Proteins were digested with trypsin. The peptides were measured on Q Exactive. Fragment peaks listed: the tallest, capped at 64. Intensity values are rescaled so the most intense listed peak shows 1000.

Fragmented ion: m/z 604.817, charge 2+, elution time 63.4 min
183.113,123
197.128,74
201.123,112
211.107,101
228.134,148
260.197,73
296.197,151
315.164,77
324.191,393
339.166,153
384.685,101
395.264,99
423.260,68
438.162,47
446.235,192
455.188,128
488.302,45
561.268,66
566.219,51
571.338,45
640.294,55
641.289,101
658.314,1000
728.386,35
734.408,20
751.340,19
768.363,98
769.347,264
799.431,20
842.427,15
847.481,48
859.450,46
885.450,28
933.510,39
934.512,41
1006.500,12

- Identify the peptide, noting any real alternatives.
  [Gln->pyro-Glu]-QLVVQPDNQGK
Assignment confidence: confident, 99%

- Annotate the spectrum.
  197.128 a2; 228.134 int(VQ); 296.197 a3; 315.164 y3-NH3; 324.191 b3; 384.685 y7-H2O^2; 395.264 a4; 423.260 b4; 446.235 y4; 455.188 int(QPDN); 561.268 y5; 641.289 y6-NH3; 658.314 y6; 768.363 y7-H2O; 769.347 y7-NH3; 885.450 y8

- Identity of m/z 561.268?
  Peak at m/z 561.268, assigned y5: the last 5 residues (DNQGK), charge 1+.